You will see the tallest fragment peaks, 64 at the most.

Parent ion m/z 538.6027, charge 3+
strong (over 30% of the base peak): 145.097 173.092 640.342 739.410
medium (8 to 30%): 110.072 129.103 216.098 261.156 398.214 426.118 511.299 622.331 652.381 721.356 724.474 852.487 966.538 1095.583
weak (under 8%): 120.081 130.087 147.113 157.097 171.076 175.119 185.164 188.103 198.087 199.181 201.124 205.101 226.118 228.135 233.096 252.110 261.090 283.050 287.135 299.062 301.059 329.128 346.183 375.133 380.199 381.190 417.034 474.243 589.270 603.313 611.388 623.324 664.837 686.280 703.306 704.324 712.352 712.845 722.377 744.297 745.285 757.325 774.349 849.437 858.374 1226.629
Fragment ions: immonium H 110.072 | y1-H2O 129.103 | y1-NH3 130.087 | y1 147.113 | y2 261.156 | y3-NH3 381.190 | y3 398.214 | y4 511.299 | y5-H2O 622.331 | y5 640.342 | y6-NH3 722.377 | y6 739.410 | y7 852.487 | b7-NH3 858.374 | y8 966.538 | y9 1095.583
Proposed peptides:
- NRTM(ox)ENLVELHNK - 90%
Elemental formula: C66H112N22O23S; Monoisotopic mass: 1612.7991 Da; Mass error: -8.0 ppm; Taxon: Homo sapiens; Order not shown by the fragments: N1-M4

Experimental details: Sample organism: Homo sapiens. Fragmentation method: HCD.